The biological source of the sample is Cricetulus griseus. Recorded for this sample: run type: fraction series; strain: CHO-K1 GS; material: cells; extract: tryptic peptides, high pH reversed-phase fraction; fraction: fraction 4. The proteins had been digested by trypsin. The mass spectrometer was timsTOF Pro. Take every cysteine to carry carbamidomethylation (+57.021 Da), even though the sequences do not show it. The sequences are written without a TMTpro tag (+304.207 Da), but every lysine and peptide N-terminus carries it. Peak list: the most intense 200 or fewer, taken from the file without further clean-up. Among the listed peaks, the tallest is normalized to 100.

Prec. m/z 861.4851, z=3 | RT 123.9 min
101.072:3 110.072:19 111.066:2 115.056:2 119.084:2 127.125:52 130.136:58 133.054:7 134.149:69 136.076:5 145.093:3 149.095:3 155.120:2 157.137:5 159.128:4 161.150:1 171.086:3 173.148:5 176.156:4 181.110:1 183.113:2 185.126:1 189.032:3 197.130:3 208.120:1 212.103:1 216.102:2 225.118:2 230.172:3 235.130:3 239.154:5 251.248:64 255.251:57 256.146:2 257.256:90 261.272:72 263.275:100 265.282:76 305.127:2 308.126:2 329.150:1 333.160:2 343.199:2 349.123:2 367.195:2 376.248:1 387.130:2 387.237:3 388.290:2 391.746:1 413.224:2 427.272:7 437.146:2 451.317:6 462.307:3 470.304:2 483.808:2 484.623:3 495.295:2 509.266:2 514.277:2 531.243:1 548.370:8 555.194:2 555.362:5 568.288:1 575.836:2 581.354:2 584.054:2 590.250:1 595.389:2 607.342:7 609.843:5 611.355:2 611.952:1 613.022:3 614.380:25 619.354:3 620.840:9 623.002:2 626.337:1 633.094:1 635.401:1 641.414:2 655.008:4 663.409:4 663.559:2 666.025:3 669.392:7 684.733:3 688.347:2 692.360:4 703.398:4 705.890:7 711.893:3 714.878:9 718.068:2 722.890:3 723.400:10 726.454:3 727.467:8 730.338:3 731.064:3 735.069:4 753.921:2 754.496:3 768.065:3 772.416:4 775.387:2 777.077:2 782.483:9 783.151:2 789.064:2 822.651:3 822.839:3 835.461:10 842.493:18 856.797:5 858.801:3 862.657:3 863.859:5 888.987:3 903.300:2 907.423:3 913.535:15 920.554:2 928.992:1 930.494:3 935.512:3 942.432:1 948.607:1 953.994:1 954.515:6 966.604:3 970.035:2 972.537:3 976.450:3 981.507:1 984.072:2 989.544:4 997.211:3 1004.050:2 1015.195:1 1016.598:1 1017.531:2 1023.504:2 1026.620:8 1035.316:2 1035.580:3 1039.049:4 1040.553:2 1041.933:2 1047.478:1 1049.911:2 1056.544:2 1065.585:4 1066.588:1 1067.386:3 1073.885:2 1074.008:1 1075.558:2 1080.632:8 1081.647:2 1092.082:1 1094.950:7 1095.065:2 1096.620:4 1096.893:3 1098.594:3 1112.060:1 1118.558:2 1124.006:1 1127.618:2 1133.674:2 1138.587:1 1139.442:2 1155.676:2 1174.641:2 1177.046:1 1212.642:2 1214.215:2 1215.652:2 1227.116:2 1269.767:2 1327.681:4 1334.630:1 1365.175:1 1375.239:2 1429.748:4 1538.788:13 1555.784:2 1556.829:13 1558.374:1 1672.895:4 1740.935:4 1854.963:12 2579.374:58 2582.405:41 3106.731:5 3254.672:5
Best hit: IHNLALNCSTQLADLYK - 0.99
Chemical formula: C102[13C]14H190N26[15N]4O33S | Calculated mass: 2581.4183 Da | Share of listed intensity explained: 32% | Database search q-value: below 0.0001 | Neutral mass: 2581.433 Da
Assignments: 101.072 -> immonium Q, 110.072 -> immonium H, 127.125 -> reporter, 130.136 -> reporter, 134.149 -> reporter, 136.076 -> immonium Y, 343.199 -> internal TQL, 391.746 -> b4++, 427.272 -> b5++, 451.317 -> y1, 483.808 -> b6++, 555.362 -> b2, 614.380 -> y2, 619.354 -> y8-H2O++, 620.840 -> b8++, 641.414 -> a3, 669.392 -> b3, 705.890 -> b10-H2O++, 714.878 -> b10++, 727.467 -> y3, 782.483 -> b4, 835.461 -> b12++, 842.493 -> y4, 913.535 -> y5, 948.607 -> b6-H2O, 966.604 -> b6, 1026.620 -> y6, 1080.632 -> b7, 1538.788 -> b11-H2O, 1556.829 -> b11, 1740.935 -> b13, 2582.405 -> precursor